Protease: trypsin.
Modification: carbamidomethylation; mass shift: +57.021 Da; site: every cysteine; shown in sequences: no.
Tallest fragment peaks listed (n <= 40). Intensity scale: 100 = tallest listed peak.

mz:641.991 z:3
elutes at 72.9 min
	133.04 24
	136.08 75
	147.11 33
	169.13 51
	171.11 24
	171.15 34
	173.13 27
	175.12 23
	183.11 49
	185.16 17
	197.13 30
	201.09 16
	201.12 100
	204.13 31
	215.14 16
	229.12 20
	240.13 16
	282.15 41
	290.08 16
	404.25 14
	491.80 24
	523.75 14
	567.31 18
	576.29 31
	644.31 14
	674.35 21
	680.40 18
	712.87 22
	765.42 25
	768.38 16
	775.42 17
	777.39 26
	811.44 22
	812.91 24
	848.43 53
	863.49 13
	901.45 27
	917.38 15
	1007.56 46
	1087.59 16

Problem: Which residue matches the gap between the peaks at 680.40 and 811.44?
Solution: It works out to 131.04, which fits methionine (M) (residue mass 131.04).

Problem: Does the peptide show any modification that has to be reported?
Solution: No, nothing to report.

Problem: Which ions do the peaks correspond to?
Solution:
mz,ion
133.04,imm C(cam)
136.08,imm Y
147.11,y1
169.13,internal-PV-CO
171.11,internal-VA
197.13,internal-PV
201.09,internal-AE
201.12,a2
204.13,y2
229.12,b2
282.15,b3-H2O
290.08,internal-EC
404.25,y4
567.31,y5
680.40,y6
712.87,y12^2+
768.38,y13-H2O^2+
777.39,y13^2+
811.44,y7
812.91,y14^2+
848.43,y15^2+
1007.56,y9

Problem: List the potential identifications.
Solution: EVAAECEKPVMLYSIGK - very high

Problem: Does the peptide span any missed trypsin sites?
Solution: There are none.

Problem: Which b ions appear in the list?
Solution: b2.

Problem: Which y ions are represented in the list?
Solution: y1, y2, y4, y5, y6, y7, y9, y12, y13, y14 and y15.

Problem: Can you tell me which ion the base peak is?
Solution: That's a2 at m/z 201.12, in other words the first 2 residues (EV), charge 1+, minus CO.